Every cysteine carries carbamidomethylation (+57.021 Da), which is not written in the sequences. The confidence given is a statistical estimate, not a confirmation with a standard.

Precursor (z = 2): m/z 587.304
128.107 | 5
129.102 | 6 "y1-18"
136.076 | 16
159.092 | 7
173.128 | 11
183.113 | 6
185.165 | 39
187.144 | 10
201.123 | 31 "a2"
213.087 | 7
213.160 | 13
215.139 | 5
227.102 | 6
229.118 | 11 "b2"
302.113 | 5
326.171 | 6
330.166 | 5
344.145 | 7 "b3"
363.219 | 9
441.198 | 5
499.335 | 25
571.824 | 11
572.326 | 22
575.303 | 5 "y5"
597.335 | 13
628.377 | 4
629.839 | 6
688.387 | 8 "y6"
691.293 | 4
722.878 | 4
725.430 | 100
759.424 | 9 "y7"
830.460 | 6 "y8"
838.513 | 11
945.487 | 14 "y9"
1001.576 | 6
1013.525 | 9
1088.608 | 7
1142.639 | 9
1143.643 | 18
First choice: DLDAALAEVEK (confidence 0.99)
Modifications: none | Molecular formula: C50H84N12O20 | Calculated monoisotopic mass: 1172.5925 Da | Backbone bonds with an ion: 5 of 10 | Neutral mass: 1172.593 Da | Residues whose order the peaks leave open: D1-L2, A7-K11

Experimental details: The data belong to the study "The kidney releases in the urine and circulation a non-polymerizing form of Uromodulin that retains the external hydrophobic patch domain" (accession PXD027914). Conditions of this sample: organism: Homo sapiens; method: Orbitrap Fusion Lumos, trypsin digest, EThcD. Protease for the digest: trypsin. Ion dissociation was performed by HCD.